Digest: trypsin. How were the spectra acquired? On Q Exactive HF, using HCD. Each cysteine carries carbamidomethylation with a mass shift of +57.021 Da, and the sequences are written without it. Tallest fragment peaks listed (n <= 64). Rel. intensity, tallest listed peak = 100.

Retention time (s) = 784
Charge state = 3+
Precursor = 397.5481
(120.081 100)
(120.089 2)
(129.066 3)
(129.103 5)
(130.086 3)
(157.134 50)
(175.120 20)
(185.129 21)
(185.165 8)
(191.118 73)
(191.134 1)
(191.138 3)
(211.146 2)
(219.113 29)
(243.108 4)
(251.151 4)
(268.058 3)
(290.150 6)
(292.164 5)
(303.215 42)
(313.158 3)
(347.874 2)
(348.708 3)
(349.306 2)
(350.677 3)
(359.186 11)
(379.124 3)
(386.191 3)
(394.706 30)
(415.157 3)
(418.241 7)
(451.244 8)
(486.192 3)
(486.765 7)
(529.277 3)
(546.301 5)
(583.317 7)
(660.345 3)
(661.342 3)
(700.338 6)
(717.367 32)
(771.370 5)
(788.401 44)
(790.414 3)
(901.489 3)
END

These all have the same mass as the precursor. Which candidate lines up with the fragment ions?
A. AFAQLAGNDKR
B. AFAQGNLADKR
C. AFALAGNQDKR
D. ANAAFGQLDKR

C = AFALAGNQDKR. In terms of matched b and y ions, the counts are 9 for A, 8 for B, 14 for C and 3 for D.

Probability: 99%
Peaks accounted for: 120.081 [Imm-F], 129.066 [internal AG], 157.134 [internal AL-CO], 175.120 [y1], 185.129 [internal AL], 191.118 [a2], 219.113 [b2], 243.108 [internal NQ], 290.150 [b3], 303.215 [y2], 350.677 [y6-NH3++], 359.186 [y6++], 386.191 [y7-NH3++], 394.706 [y7++], 415.157 [internal GNQD], 418.241 [y3], 451.244 [y8++], 486.765 [y9++], 529.277 [y4-NH3], 546.301 [y4], 660.345 [y5], 700.338 [y6-NH3], 717.367 [y6], 771.370 [y7-NH3], 788.401 [y7], 901.489 [y8]